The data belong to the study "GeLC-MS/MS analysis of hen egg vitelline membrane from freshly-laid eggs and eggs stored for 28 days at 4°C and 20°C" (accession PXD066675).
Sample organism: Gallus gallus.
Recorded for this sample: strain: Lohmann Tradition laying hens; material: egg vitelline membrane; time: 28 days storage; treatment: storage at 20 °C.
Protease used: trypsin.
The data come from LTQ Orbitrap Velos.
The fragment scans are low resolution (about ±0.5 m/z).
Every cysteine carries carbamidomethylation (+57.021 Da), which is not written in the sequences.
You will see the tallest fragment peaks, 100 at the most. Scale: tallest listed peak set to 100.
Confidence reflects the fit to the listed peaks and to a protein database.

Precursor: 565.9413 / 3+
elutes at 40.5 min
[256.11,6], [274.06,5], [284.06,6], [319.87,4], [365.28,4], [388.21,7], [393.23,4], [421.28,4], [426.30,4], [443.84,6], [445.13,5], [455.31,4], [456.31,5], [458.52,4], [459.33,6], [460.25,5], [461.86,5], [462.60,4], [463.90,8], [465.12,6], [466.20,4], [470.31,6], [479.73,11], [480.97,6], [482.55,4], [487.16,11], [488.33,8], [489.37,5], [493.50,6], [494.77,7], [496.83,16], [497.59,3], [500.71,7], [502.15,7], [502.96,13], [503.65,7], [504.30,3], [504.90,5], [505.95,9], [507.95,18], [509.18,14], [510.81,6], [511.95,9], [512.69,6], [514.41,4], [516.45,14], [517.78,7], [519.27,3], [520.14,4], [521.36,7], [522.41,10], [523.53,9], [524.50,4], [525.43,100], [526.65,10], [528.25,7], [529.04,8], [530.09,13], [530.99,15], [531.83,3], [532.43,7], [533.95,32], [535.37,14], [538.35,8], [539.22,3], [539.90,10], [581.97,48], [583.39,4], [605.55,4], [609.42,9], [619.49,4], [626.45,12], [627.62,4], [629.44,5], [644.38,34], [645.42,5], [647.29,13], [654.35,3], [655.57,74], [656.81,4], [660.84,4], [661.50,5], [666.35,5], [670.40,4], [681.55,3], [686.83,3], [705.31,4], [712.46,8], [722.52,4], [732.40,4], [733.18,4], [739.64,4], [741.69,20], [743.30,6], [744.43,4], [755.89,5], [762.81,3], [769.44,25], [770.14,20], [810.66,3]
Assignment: ASDLFLGSM(+15.99)EPSRNR
Confidence: 55%
Lower-ranked matches: ASDLFLGSMEP(+15.99)SRNR [30%]
Peak assignments (best match): [(496.83, "y8++"), (525.43, "y9++"), (581.97, "y10++"), (655.57, "y11++"), (769.44, "y13++"), (274.06, "b3"), (647.29, "b6"), (626.45, "b12++"), (533.95, "b10++ or b5")]